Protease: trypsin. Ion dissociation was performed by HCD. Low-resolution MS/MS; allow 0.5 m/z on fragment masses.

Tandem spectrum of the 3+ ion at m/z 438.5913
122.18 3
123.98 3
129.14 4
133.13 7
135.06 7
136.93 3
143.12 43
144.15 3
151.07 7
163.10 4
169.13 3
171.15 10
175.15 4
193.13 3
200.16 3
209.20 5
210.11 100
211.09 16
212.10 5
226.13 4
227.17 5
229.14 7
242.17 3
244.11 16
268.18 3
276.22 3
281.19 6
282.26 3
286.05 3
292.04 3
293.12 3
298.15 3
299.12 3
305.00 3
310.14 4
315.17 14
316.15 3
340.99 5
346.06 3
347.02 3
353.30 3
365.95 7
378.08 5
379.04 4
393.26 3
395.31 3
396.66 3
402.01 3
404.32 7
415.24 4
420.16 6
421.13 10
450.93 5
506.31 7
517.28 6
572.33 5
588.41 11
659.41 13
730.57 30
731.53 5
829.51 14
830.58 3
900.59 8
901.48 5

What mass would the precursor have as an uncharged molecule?
It is 1312.752 Da, since (m/z − 1.00728) × 3 gives that value.

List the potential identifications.
GIDQAVAAALKTR - confident, 99%

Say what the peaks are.
143.12 [a2]; 171.15 [b2]; 175.15 [y1]; 244.11 [y7^3+]; 268.18 [b3-H2O]; 276.22 [y2]; 365.95 [y7^2+]; 404.32 [y3]; 415.24 [y8^2+]; 450.93 [y9^2+]; 517.28 [y4]; 572.33 [y11^2+]; 588.41 [y5]; 659.41 [y6]; 730.57 [y7]; 731.53 [y7 13C]; 829.51 [y8]; 830.58 [y8 13C]; 900.59 [y9]; 901.48 [y9 13C]

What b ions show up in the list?
b2.

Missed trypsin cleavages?
The sequence shows 1: after K11.